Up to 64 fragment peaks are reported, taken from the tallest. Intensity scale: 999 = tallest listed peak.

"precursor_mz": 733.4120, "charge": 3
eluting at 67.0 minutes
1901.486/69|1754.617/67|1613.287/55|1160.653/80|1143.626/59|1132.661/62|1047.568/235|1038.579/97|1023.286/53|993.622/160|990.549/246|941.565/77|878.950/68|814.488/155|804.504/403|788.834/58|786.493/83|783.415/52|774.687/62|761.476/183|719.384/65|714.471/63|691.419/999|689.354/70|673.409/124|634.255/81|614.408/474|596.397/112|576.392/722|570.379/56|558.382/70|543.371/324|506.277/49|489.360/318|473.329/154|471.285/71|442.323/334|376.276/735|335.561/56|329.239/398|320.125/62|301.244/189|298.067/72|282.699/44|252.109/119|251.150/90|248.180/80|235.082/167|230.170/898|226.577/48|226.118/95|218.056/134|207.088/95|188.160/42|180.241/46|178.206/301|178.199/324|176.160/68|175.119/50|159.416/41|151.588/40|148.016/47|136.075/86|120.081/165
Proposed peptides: {"(+229.16)-VITAFNDGLN(-17.03)HLDSLK(+229.16)": 0.90}
Modifications: a TMT 6/10/11-plex tag on the N-terminus, ammonia loss on N10 and a TMT 6/10/11-plex tag on K16; Formula: C94[13C]8H162N22[15N]2O29; Calculated mass: 2197.2149 Da; Mass error: -0.3 ppm; Intensity explained: 73%
Matched peaks: 691.419 y4 | 230.170 cleaved tag | 376.276 y1 | 576.392 y3 | 614.408 b4 | 804.504 y5 | 329.239 b1 | 442.323 b2 | 543.371 b3 | 489.360 y2 | 990.549 b7 | 1047.568 b8 | 301.244 a1 | 761.476 b5 | 235.082 internal-N(-17.03)H | 120.081 Imm-F | 673.409 y4-H2O | 596.397 b4-H2O | 1038.579 y7 | 207.088 internal-N(-17.03)H-CO | 251.150 internal-HL | 786.493 y5-H2O | 1160.653 b9 | 941.565 y6 | 471.285 y6^2 | 558.382 y3-H2O | 689.354 b11-NH3^2 | 878.950 y14^2 | 719.384 y11^2 | 1132.661 a9 | 1143.626 b9-NH3

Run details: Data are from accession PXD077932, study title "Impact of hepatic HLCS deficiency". The biological material was derived from Mus musculus. Sample details: run type: fraction series; material: liver; genotype: Hlcs floxed; time: 24 h fasted; tmt mix: eGFP-injected control and iCre-injected Hlcs liver knockout; fraction: 11. Protease used: trypsin. These are HCD spectra acquired on Orbitrap Fusion Lumos.